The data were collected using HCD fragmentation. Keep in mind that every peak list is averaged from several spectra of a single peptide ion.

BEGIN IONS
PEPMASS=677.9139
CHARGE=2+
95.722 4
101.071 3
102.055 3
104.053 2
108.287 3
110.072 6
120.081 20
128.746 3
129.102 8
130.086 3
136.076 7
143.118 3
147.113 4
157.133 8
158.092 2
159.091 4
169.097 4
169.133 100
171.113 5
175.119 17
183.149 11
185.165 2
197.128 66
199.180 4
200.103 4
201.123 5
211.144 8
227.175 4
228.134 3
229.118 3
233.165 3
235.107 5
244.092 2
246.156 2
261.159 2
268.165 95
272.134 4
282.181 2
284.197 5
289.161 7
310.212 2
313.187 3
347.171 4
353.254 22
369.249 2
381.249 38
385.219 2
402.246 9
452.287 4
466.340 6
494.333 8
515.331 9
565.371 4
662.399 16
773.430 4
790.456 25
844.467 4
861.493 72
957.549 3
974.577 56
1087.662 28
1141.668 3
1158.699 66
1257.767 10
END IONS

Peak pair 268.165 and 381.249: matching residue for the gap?
Gap 113.084: leucine or isoleucine (L/I), residue mass 113.084.

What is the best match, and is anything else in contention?
PVALLAQFLLNR
Reliability: very strong
Also possible: none

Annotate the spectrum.
y1 175.119
y2 289.161
y3 402.246
y4 515.331
y5 662.399
y6 790.456
y7 861.493
y8 974.577
y9 1087.662
y10 1158.699
y11 1257.767
b2 197.128
b3 268.165
b4 381.249
b5 494.333
b6 565.371
y1-NH3 158.092
y2-NH3 272.134
y3-NH3 385.219
y6-NH3 773.430
y7-NH3 844.467
y8-NH3 957.549
y10-NH3 1141.668
a2 169.133
a4 353.254
a5 466.340
internal VA-CO 143.118
internal VA 171.113
internal LL-CO 199.180
internal AQ 200.103
internal LL 227.175
internal LN 228.134
internal FL-CO 233.165
internal FL 261.159
internal VAL 284.197
internal LAQ 313.187
internal AQF 347.171
internal ALLA 369.249
Q immonium 101.071
F immonium 120.081

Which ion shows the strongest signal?
The ion at m/z 169.133 is a2, corresponding to the first 2 residues (PV), charge 1+, minus CO.

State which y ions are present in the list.
y1, y2, y3, y4, y5, y6, y7, y8, y9, y10 and y11.